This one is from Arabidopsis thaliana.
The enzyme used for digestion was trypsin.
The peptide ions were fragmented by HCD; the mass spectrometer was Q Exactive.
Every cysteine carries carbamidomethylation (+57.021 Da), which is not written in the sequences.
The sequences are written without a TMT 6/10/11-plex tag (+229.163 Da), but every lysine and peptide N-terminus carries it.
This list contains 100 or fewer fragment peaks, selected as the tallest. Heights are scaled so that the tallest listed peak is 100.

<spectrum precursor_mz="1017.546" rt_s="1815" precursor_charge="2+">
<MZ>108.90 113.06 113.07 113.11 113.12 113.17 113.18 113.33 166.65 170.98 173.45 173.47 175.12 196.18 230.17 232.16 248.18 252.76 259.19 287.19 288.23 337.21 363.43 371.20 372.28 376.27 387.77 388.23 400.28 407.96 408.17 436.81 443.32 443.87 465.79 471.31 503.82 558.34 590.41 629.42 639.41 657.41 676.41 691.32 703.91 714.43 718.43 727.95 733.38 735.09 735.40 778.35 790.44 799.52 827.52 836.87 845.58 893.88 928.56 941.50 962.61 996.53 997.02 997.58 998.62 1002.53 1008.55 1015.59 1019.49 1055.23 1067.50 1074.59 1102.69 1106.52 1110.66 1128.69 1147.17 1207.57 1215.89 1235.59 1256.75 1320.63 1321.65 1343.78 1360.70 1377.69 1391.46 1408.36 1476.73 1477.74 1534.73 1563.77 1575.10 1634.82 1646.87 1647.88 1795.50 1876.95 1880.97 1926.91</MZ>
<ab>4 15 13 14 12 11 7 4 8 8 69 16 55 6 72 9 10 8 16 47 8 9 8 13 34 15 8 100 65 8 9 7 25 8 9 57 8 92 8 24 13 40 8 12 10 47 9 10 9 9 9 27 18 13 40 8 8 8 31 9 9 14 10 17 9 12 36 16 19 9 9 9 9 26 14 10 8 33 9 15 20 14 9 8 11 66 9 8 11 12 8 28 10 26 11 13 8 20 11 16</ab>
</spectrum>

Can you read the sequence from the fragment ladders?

The precursor has m/z 1017.546 and charge 2+, which gives a neutral mass of 2033.077 Da.

y-ion series, C-terminus onward, starting at 19.018 (water plus a proton):
y1 175.12: +156.10 = R
y3 388.23: +213.11 = a gap that fits G + R, or N + V (order open)
y? 691.32: +303.09 = a gap (residues unknown)
y? 778.35: +87.03 = S
y? 1019.49: +241.14 = a gap that fits L/I + Q (order open)
y? 1106.52: +87.03 = S
y? 1207.57: +101.05 = T
y? 1377.69: +170.12 = a gap that fits A + V, or G + L/I (order open)
y? 1563.77: +186.08 = a gap that fits W, or A + D, or E + G (order open)
y? 1634.82: +71.05 = A
Last y ion to MH+: 399.26 = a gap that fits A + V, or G + L/I, after taking off the terminal +229.16 (order open)

b series (read from the N-terminus; start 1.007, a proton):
b1 287.19: +286.18 = G with the terminal +229.16
b2 400.28: +113.09 = L/I
b3 471.31: +71.03 = A
b4 558.34: +87.03 = S
b5 657.41: +99.07 = V
b6 714.43: +57.02 = G
b7 827.52: +113.09 = L/I
b8 928.56: +101.04 = T
b9 1015.59: +87.03 = S
b10 1128.69: +113.10 = L/I
b11 1256.75: +128.06 = Q
b12 1343.78: +87.03 = S
b? 1646.87: +303.09 = a gap (residues unknown)
Last b -> MH+ - H2O (whole peptide): 369.20 = a gap (residues unknown)

Putting the steps together: GLASVGLTSLQS[303.09 Da][213.11 Da]R. This is not a full sequence. Leu and Ile weigh the same, so both are written L.

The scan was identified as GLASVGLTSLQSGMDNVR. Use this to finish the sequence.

GMD weighs 303.089, for the gap of 303.09.
NV weighs 213.111, for the gap of 213.11.
Calculated mass 2033.078 Da; observed 2033.077 Da.

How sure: confident
Matched peaks: 175.12 is y1+, 230.17 is intact tag, 259.19 is a1+, 287.19 is b1+, 371.20 is y3-NH3+, 372.28 is a2+, 388.23 is y3+, 400.28 is b2+, 443.32 is a3+, 471.31 is b3+, 558.34 is b4+, 629.42 is a5+, 639.41 is b5-H2O+, 657.41 is b5+, 691.32 is y6+, 714.43 is b6+, 778.35 is y7+, 799.52 is a7+, 827.52 is b7+, 928.56 is b8+, 997.58 is b9-H2O+, 1008.55 is prec-H2O++, 1015.59 is b9+, 1019.49 is y9+, 1106.52 is y10+, 1128.69 is b10+, 1207.57 is y11+, 1256.75 is b11+, 1343.78 is b12+, 1377.69 is y13+, 1563.77 is y15+, 1634.82 is y16+, 1646.87 is b15+, 1647.88 is b15+ isotope